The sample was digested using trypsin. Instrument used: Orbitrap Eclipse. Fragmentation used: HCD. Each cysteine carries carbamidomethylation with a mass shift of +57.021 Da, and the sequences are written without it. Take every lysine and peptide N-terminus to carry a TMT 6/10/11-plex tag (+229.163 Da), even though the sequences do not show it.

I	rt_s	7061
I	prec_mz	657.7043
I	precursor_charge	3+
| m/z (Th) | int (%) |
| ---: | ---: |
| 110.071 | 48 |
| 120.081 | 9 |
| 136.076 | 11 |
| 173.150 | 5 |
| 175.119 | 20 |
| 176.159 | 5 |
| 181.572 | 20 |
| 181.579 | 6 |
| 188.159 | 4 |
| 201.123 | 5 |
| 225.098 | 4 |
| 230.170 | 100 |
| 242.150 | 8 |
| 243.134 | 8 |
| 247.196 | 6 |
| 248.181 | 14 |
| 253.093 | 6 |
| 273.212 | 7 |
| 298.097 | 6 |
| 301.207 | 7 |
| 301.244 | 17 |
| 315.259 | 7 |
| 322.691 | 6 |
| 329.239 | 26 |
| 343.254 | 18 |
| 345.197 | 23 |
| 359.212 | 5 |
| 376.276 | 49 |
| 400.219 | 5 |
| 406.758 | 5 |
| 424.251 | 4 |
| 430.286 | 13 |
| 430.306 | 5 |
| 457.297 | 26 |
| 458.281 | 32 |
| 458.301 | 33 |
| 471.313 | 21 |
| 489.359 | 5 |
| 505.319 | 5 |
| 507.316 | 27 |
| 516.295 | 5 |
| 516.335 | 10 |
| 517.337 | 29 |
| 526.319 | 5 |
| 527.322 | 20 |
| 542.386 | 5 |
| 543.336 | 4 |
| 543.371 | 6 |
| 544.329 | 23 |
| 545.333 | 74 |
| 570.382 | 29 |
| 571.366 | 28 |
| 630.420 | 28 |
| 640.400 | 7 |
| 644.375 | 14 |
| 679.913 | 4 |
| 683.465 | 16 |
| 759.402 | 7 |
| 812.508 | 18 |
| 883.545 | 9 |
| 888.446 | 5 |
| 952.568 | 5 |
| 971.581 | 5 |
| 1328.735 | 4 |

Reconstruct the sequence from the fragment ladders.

The precursor ion at m/z 657.7043 carries charge 3+, so its neutral mass is 1970.091 Da.

We read the y series from the C-terminus, starting from water plus a proton (19.018):
y1 376.276: +357.258 = K(+229.16)
y2 507.316: +131.040 = M
y3 644.375: +137.059 = H
y4 759.402: +115.027 = D
y5 888.446: +129.044 = E
Delta mass, final y ion to intact peptide (MH+): 1082.65 = residues not identified by this step

The b series goes from the N-terminus, and its starting value is a proton (1.007):
b1 343.254: +342.247 = L/I with the terminal +229.16
b2 471.313: +128.059 = Q
b3 570.382: +99.069 = V
b4 683.465: +113.083 = L/I
b5 812.508: +129.043 = E
b6 883.545: +71.037 = A

From b 883.545, y 888.446 and the neutral mass: 200.11 = tentatively L/I + S, or T + V, order unknown

What the steps support is LQVLEA<gap 200.11>EDHMK; they leave the rest open. Each L may be isoleucine.

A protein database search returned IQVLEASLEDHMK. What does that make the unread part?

- SL: calculated 200.116, observed 200.11
Calculated mass 1970.091 Da; observed 1970.091 Da.

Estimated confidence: 99%
Peak labels:
m/z 110.07: H immonium
m/z 230.17: cleaved tag
m/z 315.26: a1
m/z 322.69: y3++
m/z 343.25: b1
m/z 376.28: y1
m/z 471.31: b2
m/z 507.32: y2
m/z 542.39: a3
m/z 570.38: b3
m/z 644.38: y3
m/z 683.47: b4
m/z 759.40: y4
m/z 812.51: b5
m/z 883.55: b6
m/z 888.45: y5
m/z 952.57: b7-H2O